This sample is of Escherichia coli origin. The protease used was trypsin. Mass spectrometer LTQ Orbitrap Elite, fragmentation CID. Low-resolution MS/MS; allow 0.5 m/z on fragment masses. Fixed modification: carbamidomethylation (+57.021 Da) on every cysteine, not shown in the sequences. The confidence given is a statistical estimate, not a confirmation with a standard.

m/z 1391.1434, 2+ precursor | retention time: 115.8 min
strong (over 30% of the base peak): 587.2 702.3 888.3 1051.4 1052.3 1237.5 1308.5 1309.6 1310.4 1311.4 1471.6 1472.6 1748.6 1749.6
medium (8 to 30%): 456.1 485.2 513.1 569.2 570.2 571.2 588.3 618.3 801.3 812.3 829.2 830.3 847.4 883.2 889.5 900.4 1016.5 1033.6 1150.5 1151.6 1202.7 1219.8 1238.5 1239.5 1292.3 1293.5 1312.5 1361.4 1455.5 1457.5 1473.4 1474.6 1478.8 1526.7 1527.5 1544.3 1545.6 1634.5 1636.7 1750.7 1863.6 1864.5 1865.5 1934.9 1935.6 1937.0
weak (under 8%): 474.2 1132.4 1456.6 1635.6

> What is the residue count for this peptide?
25 amino acid residues.

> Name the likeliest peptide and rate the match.
[Gln->pyro-Glu]-QFNTGSQTADNYYASVYSVDQGVKR - 0.99

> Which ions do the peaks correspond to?
ion	m/z
b4-H2O	456.1
b4	474.2
b5-H2O	513.1
y5-H2O	569.2
y5-NH3	570.2
y5	587.2
y5 isotope	588.3
y6	702.3
y7	801.3
b8-H2O	829.2
b8-NH3	830.3
y8	888.3
y8 isotope	889.5
y9	1051.4
y9 isotope	1052.3
y10-H2O	1132.4
y10	1150.5
y10 isotope	1151.6
y11	1237.5
y11 isotope	1238.5
b12-H2O	1292.3
b12-H2O isotope	1293.5
y12	1308.5
y12 isotope	1309.6
b12	1310.4
b12 isotope	1311.4
b13-H2O	1455.5
b13-H2O isotope	1456.6
y13	1471.6
y13 isotope	1472.6
y14	1634.5
y14 isotope	1635.6
y15	1748.6
y15 isotope	1749.6
y16	1863.6
y16 isotope	1864.5
y17	1934.9

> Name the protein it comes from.
Uncharacterized sulfatase YdeN (ydeN, P77318), residues 300 to 324.

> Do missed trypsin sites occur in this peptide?
n = 1; after K24.

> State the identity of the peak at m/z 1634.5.
You are looking at y14 at m/z 1634.5, which corresponds to the last 14 residues (YYASVYSVDQGVKR), charge 1+.